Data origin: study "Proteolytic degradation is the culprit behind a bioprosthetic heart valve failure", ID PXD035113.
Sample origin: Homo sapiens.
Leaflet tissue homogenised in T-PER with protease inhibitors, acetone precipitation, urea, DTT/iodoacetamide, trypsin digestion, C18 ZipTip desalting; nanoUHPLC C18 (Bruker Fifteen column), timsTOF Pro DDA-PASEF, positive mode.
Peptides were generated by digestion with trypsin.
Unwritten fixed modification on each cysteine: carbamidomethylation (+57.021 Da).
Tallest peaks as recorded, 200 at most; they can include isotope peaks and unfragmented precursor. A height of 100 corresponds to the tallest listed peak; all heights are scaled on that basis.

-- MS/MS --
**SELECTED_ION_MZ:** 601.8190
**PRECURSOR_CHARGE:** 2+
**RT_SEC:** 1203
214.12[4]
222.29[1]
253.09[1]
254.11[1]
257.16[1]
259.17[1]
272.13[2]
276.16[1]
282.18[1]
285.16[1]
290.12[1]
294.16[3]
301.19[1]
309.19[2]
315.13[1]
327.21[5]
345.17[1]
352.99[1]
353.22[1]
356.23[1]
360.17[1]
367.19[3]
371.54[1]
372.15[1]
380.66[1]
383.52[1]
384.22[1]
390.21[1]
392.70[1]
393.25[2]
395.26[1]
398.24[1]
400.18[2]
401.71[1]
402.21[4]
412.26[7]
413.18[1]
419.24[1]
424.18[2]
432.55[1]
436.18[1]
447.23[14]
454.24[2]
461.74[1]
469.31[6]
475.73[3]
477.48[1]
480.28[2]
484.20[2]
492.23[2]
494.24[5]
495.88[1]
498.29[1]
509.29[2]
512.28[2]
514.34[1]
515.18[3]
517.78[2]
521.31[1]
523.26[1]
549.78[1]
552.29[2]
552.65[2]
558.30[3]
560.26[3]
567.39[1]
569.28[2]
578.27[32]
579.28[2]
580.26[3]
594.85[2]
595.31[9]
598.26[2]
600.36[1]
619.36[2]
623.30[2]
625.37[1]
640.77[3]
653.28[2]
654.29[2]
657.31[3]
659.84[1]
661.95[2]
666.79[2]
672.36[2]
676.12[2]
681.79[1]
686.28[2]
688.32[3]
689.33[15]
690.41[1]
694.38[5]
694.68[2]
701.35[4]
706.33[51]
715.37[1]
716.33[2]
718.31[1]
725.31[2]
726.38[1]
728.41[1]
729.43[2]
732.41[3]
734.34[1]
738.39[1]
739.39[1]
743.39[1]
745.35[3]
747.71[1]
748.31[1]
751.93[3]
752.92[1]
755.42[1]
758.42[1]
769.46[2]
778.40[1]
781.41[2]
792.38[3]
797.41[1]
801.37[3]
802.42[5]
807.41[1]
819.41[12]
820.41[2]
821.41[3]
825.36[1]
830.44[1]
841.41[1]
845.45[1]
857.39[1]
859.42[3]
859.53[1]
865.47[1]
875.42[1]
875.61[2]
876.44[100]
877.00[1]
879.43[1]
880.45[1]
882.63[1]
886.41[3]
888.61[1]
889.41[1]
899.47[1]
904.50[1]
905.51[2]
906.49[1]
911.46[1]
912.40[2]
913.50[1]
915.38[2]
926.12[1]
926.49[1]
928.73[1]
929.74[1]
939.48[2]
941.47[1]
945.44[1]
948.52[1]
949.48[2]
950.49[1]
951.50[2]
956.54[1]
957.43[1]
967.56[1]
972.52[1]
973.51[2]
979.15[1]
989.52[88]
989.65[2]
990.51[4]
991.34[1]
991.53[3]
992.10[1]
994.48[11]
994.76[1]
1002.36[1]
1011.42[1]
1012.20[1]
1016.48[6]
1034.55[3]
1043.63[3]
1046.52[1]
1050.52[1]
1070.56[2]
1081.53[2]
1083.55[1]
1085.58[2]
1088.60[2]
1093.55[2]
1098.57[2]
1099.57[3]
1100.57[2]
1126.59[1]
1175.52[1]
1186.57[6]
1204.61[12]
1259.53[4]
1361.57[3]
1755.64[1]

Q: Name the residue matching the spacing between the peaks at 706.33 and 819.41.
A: The residue mass of leucine or isoleucine (L/I) is 113.08, which matches the gap of 113.08.

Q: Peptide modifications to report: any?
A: No modifications to list.

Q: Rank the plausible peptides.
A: NVIGLQMGTNR
Conf.: secure

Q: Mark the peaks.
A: 214.12 [b2], 272.13 [y2-NH3], 290.12 [int MGT], 309.19 [b3-H2O], 327.21 [b3], 356.23 [a4], 384.22 [b4], 390.21 [y3], 412.26 [int IGLQ], 447.23 [y4], 480.28 [b5-NH3], 560.26 [y5-H2O], 578.27 [y5], 579.28 [y5 isotope], 625.37 [b6], 688.32 [y6-H2O], 706.33 [y6], 738.39 [b7-H2O], 739.39 [b7-H2O isotope], 819.41 [y7], 859.42 [y8-NH3], 876.44 [y8], 989.52 [y9]

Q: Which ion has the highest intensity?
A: The peak at m/z 876.44 belongs to y8, i.e. the last 8 residues (GLQMGTNR), charge 1+.